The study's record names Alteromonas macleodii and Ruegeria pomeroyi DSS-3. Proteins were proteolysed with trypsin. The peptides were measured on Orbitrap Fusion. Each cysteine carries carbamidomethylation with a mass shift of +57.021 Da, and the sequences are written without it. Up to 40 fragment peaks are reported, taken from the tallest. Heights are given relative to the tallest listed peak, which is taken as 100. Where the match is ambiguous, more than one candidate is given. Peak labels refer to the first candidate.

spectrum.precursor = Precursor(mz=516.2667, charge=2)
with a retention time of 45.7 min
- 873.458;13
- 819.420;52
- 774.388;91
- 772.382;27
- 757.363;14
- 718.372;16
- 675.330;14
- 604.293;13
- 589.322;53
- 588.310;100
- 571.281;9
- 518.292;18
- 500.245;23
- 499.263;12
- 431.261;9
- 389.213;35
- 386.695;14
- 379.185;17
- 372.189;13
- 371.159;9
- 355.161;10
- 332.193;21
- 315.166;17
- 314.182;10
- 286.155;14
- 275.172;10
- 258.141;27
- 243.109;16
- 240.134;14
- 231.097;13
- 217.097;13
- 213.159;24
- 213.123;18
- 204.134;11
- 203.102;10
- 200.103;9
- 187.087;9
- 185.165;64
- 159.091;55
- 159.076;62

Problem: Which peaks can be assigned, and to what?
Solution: 275.172 (y2), 389.213 (y3), 588.310 (y5), 774.388 (y6), 873.458 (y7), 159.076 (b2), 258.141 (b3), 757.363 (b7), 372.189 (y3-NH3), 499.263 (y4-H2O), 500.245 (y4-NH3), 571.281 (y5-NH3), 379.185 (y6-NH3^2), 240.134 (b3-H2O), 200.103 (int AQ), 243.109 (int QN), 286.155 (int VW), 159.091 (Imm-W)

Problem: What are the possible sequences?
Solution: SAVWAQNQK, confident, 99%
Likely interfering peptide: VLTEASVQGK (2+, m/z 516.29): 204.134 (y2), 213.159 (b2), 332.193 (y3), 431.261 (y4), 518.292 (y5), 718.372 (y7), 819.420 (y8)